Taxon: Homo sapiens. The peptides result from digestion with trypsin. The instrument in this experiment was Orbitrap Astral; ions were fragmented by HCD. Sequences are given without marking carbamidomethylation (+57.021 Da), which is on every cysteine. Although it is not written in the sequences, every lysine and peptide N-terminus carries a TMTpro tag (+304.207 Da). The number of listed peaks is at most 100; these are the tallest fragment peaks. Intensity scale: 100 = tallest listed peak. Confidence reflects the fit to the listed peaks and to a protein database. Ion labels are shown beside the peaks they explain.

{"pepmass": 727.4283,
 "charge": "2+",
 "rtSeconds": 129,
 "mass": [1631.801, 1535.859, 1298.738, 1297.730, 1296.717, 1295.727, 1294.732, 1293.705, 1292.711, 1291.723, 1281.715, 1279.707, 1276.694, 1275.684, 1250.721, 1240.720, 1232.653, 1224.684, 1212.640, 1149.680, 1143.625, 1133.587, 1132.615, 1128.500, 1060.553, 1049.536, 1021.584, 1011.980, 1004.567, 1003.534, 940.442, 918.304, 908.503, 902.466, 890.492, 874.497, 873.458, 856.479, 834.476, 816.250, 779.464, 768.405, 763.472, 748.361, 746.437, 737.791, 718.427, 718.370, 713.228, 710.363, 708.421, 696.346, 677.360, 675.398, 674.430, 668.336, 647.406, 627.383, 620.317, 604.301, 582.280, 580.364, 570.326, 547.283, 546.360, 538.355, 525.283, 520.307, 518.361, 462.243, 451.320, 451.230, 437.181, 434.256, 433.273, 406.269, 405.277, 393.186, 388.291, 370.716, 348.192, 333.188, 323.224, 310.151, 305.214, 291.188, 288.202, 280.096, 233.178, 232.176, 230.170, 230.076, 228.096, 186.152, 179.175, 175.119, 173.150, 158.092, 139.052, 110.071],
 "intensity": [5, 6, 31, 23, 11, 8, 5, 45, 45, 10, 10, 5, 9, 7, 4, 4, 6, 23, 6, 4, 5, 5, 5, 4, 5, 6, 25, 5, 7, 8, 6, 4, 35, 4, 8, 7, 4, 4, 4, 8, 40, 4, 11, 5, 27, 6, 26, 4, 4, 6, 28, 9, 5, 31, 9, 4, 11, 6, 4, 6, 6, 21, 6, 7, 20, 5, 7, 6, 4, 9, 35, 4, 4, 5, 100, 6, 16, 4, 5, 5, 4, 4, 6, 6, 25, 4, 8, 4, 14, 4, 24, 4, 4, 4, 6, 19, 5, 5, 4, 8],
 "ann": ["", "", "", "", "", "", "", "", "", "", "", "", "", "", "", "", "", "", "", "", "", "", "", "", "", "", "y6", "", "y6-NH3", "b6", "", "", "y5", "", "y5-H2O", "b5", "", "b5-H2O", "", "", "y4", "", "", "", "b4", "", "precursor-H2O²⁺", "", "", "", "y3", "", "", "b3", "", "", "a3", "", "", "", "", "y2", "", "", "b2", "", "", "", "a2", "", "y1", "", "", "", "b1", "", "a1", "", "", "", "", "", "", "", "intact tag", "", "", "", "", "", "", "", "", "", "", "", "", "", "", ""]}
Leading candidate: QIEAQEK (prob. 99%)
Mods: only the fixed ones | Theoretical neutral mass: 1452.8433 Da | Error: -0.9 ppm | Intensity explained: 43% | From protein: Spectrin beta chain, non-erythrocytic 1 (SPTBN1, Q01082) | Species: Homo sapiens | Precursor neutral mass: 1452.842 Da | Stretches of unproven order: none